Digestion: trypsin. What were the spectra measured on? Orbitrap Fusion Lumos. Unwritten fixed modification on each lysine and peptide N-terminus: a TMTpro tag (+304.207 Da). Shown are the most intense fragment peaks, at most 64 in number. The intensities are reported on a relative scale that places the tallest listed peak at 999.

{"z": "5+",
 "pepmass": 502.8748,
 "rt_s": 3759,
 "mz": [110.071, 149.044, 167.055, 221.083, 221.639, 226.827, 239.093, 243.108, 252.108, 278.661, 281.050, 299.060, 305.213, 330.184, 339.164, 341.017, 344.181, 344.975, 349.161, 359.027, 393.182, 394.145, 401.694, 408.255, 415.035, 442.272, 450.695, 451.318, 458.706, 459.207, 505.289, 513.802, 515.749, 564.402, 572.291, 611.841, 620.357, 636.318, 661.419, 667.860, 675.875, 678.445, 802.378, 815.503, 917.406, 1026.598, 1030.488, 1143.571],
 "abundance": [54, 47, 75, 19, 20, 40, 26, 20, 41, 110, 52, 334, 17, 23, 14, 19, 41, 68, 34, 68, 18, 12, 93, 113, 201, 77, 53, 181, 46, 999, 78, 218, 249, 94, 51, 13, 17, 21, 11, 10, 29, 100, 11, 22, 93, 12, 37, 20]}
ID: HNMDDILQNVPNHNIK [99%]
Chemical formula: C96[13C]14H178N28[15N]4O32S | Matched intensity: 74% | Backbone bonds with an ion: 13 of 15 | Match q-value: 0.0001 | Neutral mass: 2509.338 Da
Fragment ions:
451.318: y1+
564.402: y2+
678.445: y3+
815.503: y4+
408.255: y4++
1026.598: y6+
513.802: y6++
620.357: y8++
442.272: b1+
221.639: b1++
278.661: b2++
344.181: b3++
802.378: b4+
401.694: b4++
917.406: b5+
459.207: b5++
1030.488: b6+
515.749: b6++
1143.571: b7+
572.291: b7++
636.318: b8++
661.419: y3-NH3+
505.289: y6-NH3++
611.841: y8-NH3++
675.875: y9-NH3++
393.182: b4-NH3++
450.695: b5-NH3++
243.108: int. QN
252.108: int. NH
349.161: int. PNH
110.071: H immonium
305.213: intact tag